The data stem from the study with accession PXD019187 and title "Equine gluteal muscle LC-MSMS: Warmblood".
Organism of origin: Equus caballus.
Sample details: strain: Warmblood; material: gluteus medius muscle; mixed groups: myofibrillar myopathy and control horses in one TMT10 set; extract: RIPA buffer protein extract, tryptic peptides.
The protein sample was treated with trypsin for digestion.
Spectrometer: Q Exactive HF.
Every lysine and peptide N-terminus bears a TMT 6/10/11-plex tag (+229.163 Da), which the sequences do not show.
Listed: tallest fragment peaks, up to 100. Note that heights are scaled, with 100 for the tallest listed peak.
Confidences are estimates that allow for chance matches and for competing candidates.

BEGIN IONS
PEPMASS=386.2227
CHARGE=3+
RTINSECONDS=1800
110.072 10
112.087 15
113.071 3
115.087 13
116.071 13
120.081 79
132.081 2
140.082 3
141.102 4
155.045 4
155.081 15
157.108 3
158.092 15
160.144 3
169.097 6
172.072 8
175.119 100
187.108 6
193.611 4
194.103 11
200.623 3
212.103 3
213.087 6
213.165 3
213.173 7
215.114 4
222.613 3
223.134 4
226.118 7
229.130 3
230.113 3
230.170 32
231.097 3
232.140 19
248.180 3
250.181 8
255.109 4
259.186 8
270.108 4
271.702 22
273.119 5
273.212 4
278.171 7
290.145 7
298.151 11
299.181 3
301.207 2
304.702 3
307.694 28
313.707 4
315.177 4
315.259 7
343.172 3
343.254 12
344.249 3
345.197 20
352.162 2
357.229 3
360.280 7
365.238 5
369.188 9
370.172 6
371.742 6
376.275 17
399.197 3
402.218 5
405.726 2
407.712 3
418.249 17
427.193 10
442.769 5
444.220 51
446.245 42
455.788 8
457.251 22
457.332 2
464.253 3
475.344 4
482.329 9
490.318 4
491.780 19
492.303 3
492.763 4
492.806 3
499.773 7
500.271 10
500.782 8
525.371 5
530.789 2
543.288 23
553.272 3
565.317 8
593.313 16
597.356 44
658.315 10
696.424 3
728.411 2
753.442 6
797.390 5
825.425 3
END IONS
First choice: IRDVGPDR [0.90]
Modified residues: only the fixed ones | Chemical formula: C46[13C]4H86N15[15N]O15 | Calculated monoisotopic mass: 1155.6563 Da | Share of listed intensity explained: 45% | Observed mass: 1155.646 Da
Assignments: {"112.087": "imm(R-17)", "157.108": "y(1)-18", "158.092": "y(1)-17", "175.119": "y(1)", "194.103": "y(3)^2", "222.613": "y(4)^2", "230.170": "tag ion", "250.181": "b(2)^2", "270.108": "internal GPD", "273.119": "y(2)-17", "290.145": "y(2)", "299.181": "b(3)-17^2", "307.694": "b(3)^2", "315.259": "a(1)", "343.254": "b(1)", "357.229": "b(4)^2", "369.188": "y(3)-18", "370.172": "y(3)-17", "399.197": "y(7)-17^2", "407.712": "y(7)^2", "427.193": "y(4)-17", "444.220": "y(4)", "482.329": "b(2)-17", "491.780": "b(7)^2", "543.288": "y(5)", "597.356": "b(3)-17", "658.315": "y(6)", "696.424": "b(4)-17", "753.442": "b(5)-17", "797.390": "y(7)-17"}